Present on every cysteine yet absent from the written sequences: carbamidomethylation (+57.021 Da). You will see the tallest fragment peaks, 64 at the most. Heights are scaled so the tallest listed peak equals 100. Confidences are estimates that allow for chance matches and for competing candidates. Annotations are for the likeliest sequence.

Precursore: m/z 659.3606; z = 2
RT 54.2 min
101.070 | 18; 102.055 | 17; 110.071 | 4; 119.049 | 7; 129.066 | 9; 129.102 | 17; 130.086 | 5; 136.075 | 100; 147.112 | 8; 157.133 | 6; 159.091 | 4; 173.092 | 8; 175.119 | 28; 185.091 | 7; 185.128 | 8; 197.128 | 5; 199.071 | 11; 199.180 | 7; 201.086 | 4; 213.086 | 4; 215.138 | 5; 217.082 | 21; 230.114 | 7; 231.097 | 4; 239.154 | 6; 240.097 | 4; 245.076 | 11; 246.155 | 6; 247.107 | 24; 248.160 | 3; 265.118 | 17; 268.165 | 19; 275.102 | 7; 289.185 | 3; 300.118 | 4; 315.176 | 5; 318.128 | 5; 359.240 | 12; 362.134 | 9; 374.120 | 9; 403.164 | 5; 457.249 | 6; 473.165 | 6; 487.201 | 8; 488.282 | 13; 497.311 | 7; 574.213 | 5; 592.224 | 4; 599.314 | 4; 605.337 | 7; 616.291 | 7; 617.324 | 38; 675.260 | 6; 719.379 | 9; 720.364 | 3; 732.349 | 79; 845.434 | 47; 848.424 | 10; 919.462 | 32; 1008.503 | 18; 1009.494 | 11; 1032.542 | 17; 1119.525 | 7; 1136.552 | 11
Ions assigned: Imm-E at 102.06; Imm-Y at 136.08; b2+ at 173.09; y1+ at 175.12; b3-H2O+ at 268.17; y5+ at 605.34; y6+ at 719.38; y7+ at 848.42; y8+ at 919.46; y9+ at 1032.54
Peptide: ATLIAENPLYGR (prob. 99%)
Monoisotopic mass: 1316.7089 Da | Error: -1.7 ppm | Intensity explained: 30% | Bonds covered: 7 of 11 | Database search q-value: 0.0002
Probable second peptide in the scan: EYSETTQQYIDEEIAR/3 at m/z 658.97, with y2+ at 246.16; y3+ at 359.24; y4+ at 488.28; y5+ at 617.32; y6+ at 732.35; y7+ at 845.43; y8+ at 1008.50; y9+ at 1136.55

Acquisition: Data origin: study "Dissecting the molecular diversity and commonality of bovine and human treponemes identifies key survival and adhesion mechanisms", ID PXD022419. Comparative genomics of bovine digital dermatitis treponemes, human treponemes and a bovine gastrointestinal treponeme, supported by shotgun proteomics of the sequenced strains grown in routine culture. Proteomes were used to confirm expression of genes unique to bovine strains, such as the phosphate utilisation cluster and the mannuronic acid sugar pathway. Experimental condition: material: cell pellet. The peptides come from proteins digested with trypsin. The mass spectrometer used for acquisition was Q Exactive.